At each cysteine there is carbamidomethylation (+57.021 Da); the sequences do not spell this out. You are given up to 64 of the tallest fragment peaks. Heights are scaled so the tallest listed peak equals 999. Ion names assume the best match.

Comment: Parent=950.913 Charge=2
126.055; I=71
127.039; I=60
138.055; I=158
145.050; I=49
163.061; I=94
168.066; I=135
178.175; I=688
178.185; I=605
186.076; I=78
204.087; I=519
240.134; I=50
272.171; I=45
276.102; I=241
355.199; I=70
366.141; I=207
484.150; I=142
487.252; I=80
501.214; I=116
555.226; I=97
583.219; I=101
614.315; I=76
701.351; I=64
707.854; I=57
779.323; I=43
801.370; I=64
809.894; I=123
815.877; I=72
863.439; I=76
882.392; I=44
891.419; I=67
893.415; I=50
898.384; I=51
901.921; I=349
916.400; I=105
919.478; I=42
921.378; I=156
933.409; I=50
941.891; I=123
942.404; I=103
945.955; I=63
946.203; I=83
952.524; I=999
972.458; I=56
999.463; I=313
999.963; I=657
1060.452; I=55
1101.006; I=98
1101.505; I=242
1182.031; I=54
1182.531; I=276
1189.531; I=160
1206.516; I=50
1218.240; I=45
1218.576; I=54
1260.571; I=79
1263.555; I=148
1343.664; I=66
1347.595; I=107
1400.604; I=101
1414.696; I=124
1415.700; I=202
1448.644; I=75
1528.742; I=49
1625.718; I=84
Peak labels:
mz,ion
276.102,y2+
501.214,y4+
801.370,y7+
916.400,y8+
1189.531,y11+
1260.571,y12+
1347.595,y13+
1448.644,y14+
1400.604,b14+
1625.718,b16+
898.384,y8-H2O+
815.877,y16-H3PO4++
355.199,b4-H3PO4+
614.315,b7-H3PO4+
701.351,b8-H3PO4+
901.921,parent-H3PO4++
942.404,parent-NH3++
Rank 1: TAS(ph)LTSASSVDGSRPQPC
Est. probability: 0.55
Alternatives: T(ph)ASLTSASSVDGSRPQPC (0.30); TASLT(ph)SASSVDGSRPQPC (0.10)
From protein: Protein NDRG4 (Ndrg4, Q8BTG7)

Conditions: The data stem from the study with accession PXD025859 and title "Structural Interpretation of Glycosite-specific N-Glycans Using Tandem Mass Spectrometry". Sample conditions: organism: Mus musculus; material: brain; treatment: fucosidase. Enzyme used for proteolysis: trypsin. Acquired on Orbitrap Fusion Lumos with HCD.